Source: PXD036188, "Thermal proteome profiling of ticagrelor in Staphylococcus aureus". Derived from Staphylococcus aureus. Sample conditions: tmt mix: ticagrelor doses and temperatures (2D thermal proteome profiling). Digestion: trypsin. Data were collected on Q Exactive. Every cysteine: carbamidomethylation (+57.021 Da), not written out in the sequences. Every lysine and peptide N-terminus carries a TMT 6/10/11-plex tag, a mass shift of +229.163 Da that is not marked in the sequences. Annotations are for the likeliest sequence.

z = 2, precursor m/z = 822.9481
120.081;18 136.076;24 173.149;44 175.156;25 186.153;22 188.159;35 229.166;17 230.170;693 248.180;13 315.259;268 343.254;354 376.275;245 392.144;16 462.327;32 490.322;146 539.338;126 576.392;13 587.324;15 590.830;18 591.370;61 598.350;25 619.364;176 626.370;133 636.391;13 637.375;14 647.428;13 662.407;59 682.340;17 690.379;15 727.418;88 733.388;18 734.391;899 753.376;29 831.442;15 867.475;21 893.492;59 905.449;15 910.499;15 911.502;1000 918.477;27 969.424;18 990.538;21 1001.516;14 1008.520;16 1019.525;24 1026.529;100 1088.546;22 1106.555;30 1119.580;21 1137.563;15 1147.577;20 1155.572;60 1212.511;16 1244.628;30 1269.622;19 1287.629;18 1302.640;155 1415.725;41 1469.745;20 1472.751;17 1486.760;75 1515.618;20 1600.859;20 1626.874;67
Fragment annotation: 376.275: y1, 539.338: y2, 626.370: y3, 727.418: y4, 911.502: y6, 1026.529: y7, 1155.572: y8, 1302.640: y9, 343.254: b1, 490.322: b2, 619.364: b3, 734.391: b4, 831.442: b5, 918.477: b6, 1019.525: b7, 1106.555: b8, 1269.622: b9, 893.492: y6-H2O, 1008.520: y7-H2O, 1137.563: y8-H2O, 1001.516: b7-H2O, 1088.546: b8-H2O, 315.259: a1, 462.327: a2, 591.370: a3, 392.144: internal-FED, 120.081: immonium F, 136.076: immonium Y, 230.170: tag ion
ID: IFEDPSTSYK
P(correct): 0.99
Modified residues: only the fixed ones | Elemental formula: C70[13C]8H119N13[15N]2O23 | Calculated monoisotopic mass: 1643.8812 Da | Precursor mass error: +0.3 ppm | Matched intensity: 85% | Cleavages seen: 9 of 9 | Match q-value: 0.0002 | Source protein: Guanylate kinase (gmk, P65219) | Measured neutral mass: 1643.882 Da